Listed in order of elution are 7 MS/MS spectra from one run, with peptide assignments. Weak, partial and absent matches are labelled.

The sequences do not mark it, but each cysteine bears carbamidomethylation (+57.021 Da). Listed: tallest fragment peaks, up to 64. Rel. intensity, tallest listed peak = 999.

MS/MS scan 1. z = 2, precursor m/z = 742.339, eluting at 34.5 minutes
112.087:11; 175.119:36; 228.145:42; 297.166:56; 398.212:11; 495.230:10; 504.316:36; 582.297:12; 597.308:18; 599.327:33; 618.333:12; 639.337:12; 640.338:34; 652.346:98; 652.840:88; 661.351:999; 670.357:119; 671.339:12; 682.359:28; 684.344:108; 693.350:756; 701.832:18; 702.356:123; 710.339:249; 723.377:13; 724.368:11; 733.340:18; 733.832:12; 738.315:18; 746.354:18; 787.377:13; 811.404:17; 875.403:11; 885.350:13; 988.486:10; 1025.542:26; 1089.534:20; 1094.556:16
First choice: RAS[+79.9663]TIEM[+15.9949]PQQAR
Estimated confidence: very strong
Calculated monoisotopic mass: 1482.6650 Da
Peak annotations: 112.087 imm. R-17 | 175.119 y1 | 228.145 b2 | 297.166 b3-98 | 398.212 b4-98 | 582.297 y5-17 | 599.327 y5 | 640.338 b6-98 | 682.359 y6-64 | 693.350 p-98^2 | 710.339 p-64^2 | 733.340 p-18^2 | 733.832 p-17^2 | 738.315 b6 | 746.354 y6 | 787.377 b7-98 | 811.404 y7-64 | 875.403 y7 | 885.350 b7 | 988.486 y8 | 1025.542 y9-64 | 1089.534 y9

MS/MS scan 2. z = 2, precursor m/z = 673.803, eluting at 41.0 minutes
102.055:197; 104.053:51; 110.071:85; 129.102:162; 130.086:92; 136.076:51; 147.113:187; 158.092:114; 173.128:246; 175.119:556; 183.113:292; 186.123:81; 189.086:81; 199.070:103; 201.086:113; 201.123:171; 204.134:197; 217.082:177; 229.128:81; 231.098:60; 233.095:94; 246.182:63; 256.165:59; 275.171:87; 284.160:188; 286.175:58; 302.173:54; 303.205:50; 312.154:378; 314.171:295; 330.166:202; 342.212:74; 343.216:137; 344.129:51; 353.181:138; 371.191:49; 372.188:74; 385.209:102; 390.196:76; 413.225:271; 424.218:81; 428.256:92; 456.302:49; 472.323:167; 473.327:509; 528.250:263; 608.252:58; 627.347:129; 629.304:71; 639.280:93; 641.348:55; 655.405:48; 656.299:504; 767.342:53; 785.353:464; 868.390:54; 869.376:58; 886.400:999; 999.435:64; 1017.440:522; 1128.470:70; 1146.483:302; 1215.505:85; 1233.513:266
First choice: LSEMTEQD[-18.0106]QQR
Estimated confidence: weak
Peak annotations: 102.055 imm. E | 104.053 imm. M | 158.092 y1-17 | 173.128 a2 | 175.119 y1 | 183.113 b2-18 | 189.086 SE-28 internal | 199.070 SE-18 internal | 201.123 b2 | 217.082 SE internal | 231.098 TE internal | 233.095 MT internal | 302.173 a3 | 312.154 b3-18 | 330.166 b3 | 413.225 y3-18 | 528.250 y4 | 608.252 y10-18^2 | 639.280 y5-17 | 767.342 y6-18 | 785.353 y6 | 868.390 y7-18 | 869.376 y7-17 | 886.400 y7 | 999.435 y8-18 | 1017.440 y8 | 1128.470 y9-18 | 1146.483 y9 | 1215.505 y10-18 | 1233.513 y10

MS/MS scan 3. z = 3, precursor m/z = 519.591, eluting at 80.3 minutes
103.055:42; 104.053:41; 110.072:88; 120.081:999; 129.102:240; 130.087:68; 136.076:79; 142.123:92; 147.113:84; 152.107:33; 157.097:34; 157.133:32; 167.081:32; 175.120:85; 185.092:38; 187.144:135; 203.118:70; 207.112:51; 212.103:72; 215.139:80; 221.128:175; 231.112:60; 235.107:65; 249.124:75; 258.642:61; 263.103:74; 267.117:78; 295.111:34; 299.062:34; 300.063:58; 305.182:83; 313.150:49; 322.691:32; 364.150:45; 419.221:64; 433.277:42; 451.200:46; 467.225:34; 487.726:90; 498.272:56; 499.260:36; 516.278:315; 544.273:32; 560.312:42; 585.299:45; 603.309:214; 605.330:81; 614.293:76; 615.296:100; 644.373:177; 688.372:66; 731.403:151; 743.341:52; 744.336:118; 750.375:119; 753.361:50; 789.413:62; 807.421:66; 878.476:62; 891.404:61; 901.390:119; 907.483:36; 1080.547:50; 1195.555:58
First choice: LTFDS[+27.9949]SFSPNTGKK
Estimated confidence: weak
Close rivals: LTFDSS[+27.9949]FSPNTGKK [weak]
Peak annotations (top candidate): 120.081 imm. F | 129.102 y1-18 | 130.087 y1-17 | 147.113 y1 | 187.144 a2 | 215.139 b2 | 313.150 PNT internal | 322.691 y6^2 | 364.150 TFD internal | 433.277 y4 | 644.373 y6 | 731.403 y7 | 878.476 y8 | 1195.555 y11

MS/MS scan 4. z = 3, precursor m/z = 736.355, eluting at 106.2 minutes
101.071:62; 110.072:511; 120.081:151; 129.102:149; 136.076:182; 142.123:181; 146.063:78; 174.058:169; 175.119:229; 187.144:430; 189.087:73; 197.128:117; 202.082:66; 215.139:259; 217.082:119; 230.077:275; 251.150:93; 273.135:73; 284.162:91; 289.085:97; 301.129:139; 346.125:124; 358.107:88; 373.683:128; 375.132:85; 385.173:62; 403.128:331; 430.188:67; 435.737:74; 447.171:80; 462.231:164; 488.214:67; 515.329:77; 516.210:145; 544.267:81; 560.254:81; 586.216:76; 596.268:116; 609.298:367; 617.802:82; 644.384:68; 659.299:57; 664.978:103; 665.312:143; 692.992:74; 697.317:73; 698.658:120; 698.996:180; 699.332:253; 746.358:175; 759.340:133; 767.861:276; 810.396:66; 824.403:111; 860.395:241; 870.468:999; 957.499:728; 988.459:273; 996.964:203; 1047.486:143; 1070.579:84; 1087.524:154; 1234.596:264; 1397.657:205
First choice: ITSEELHYFVQNHFTS[+27.9949]AR
Estimated confidence: weak
Close rivals: ITSEELHYFVQNHFT[+27.9949]SAR [very weak]
Peak annotations (top candidate): 101.071 imm. Q | 110.072 imm. H | 120.081 imm. F | 136.076 imm. Y | 175.119 y1 | 187.144 a2 | 189.087 TS internal | 197.128 b2-18 | 215.139 b2 | 217.082 SE internal | 251.150 LH internal | 273.135 HY-28 internal | 284.162 b3-18 | 301.129 HY internal | 346.125 SEE internal | 373.683 y6^2 | 447.171 TSEE internal | 462.231 y4 | 544.267 y9^2 | 560.254 b5 | 609.298 y5 | 617.802 y10^2 | 664.978 y16^3 | 665.312 y16^3 iso1 | 698.658 y17^3 | 698.996 y17^3 iso1 | 699.332 y11^2 | 746.358 y6 | 767.861 y12^2 | 810.396 b7 | 824.403 y13^2 | 860.395 y7 | 988.459 y8 | 996.964 y16^2 | 1047.486 y17^2 | 1087.524 y9 | 1234.596 y10 | 1397.657 y11

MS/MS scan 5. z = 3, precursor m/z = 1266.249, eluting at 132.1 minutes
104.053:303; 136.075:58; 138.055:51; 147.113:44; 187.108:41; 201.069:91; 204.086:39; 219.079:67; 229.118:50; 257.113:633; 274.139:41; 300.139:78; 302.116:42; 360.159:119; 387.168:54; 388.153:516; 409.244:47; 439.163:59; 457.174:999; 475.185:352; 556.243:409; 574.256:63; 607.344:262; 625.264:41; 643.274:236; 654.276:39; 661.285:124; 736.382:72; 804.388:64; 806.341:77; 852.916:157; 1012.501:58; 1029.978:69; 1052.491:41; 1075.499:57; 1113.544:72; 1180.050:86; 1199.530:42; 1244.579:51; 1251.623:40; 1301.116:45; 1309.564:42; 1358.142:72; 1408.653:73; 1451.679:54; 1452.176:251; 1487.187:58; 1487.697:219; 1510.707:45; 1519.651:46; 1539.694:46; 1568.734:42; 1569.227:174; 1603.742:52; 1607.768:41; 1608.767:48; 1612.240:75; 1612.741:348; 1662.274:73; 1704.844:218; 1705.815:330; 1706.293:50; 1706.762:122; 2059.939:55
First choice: [+27.9949]-EVMSVSYASTNLEWLHGCPPPYHTFEEPTYVK
Estimated confidence: strong
Calculated monoisotopic mass: 3795.7225 Da
Peak annotations: 104.053 imm. M | 136.075 imm. Y | 147.113 y1 | 187.108 SV internal | 201.069 MS-18 internal | 219.079 MS internal | 229.118 a2 | 257.113 b2 | 274.139 SVS internal | 360.159 a3 | 388.153 b3 | 409.244 y3 | 457.174 b4-18 | 475.185 b4 | 556.243 b5-18 | 574.256 b5 | 607.344 y5 | 643.274 b6-18 | 661.285 b6 | 736.382 y6 | 804.388 y13^2 | 806.341 b7-18 | 852.916 y14^2 | 1012.501 y8 | 1029.978 y17^2 | 1113.544 y9 | 1451.679 y24^2 | 1487.187 y25^2 | 1510.707 y12 | 1568.734 y26^2 | 1603.742 y27-17^2 | 1607.768 y13 | 1608.767 y13 iso1 | 1612.240 y27^2

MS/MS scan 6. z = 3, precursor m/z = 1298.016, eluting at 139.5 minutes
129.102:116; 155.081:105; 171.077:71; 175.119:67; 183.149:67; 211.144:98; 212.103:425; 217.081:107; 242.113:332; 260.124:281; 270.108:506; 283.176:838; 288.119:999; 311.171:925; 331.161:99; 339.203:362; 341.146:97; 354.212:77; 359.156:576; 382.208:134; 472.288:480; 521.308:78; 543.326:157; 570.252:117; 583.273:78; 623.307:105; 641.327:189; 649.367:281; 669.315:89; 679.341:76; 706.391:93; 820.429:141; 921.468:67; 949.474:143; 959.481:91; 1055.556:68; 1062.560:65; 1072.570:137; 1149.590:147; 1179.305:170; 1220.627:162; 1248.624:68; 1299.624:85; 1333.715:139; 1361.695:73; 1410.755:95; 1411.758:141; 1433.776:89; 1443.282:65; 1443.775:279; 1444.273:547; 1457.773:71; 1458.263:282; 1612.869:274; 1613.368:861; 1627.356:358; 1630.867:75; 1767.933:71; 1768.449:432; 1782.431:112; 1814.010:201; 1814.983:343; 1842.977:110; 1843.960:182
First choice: [+27.9949]-TSAAPGGVPLQPQDLEFTKLPNGLVIASLENYAPLSR
Estimated confidence: very weak
Peak annotations: 175.119 y1 | 212.103 PGG internal | 217.081 b2 | 260.124 a3 | 270.108 b3-18 | 288.119 b3 | 311.171 PGGV internal | 331.161 a4 | 339.203 PLQ internal | 341.146 b4-18 | 359.156 b4 | 382.208 LPNG internal | 472.288 y4 | 521.308 PGGVPL internal | 543.326 y5 | 570.252 b7 | 583.273 PQDLE internal | 641.327 a8 | 669.315 b8 | 679.341 PLQPQD internal | 706.391 y6 | 820.429 y7 | 949.474 y8 | 1062.560 y9 | 1149.590 y10 | 1220.627 y11 | 1333.715 y12 | 1443.282 y26^2

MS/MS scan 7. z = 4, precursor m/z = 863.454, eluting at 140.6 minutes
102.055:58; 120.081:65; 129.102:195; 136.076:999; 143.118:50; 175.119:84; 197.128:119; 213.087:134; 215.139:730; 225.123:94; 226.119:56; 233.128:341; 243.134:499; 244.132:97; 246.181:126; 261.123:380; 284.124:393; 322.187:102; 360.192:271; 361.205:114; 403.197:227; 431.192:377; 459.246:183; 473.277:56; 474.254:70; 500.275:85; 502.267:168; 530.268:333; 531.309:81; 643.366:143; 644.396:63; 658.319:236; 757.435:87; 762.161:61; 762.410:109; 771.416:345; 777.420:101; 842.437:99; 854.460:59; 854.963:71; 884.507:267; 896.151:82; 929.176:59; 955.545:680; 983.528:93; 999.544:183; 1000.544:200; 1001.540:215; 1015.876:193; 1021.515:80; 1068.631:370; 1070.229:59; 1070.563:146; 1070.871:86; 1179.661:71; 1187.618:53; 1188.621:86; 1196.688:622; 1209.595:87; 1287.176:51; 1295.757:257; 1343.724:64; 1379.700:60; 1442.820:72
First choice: EIYPYVIQELRPTLNELGISTPEELGLDKV plus a sodium ion in place of a proton (+21.982 Da), site not determined
Estimated confidence: weak
Peak annotations: 102.055 a1 | 136.076 imm. Y | 215.139 a2 | 225.123 b2-18 | 243.134 b2 | 246.181 y2 | 360.192 PYV internal | 361.205 y3 | 473.277 PYVI internal | 531.309 y5 | 644.396 y6 | 762.161 y27^4 | 762.410 y27^4 iso1 | 896.151 y24^3 | 929.176 y25^3 | 983.528 y26^3 | 1015.876 y27^3 | 1021.515 y9 | 1070.229 y28^3 | 1070.563 y28^3 iso1 | 1209.595 y11 | 1287.176 y23^2 | 1343.724 y24^2 | 1379.700 y13

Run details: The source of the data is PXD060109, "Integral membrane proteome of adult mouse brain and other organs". Sample organism: Mus musculus. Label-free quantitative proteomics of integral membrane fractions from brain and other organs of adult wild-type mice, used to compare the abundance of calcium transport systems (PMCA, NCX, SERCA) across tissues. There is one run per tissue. The sample: genotype: wild type; material: heart; extract: integral membrane fraction (carbonate-extracted); time: adult. Digestion enzyme: trypsin.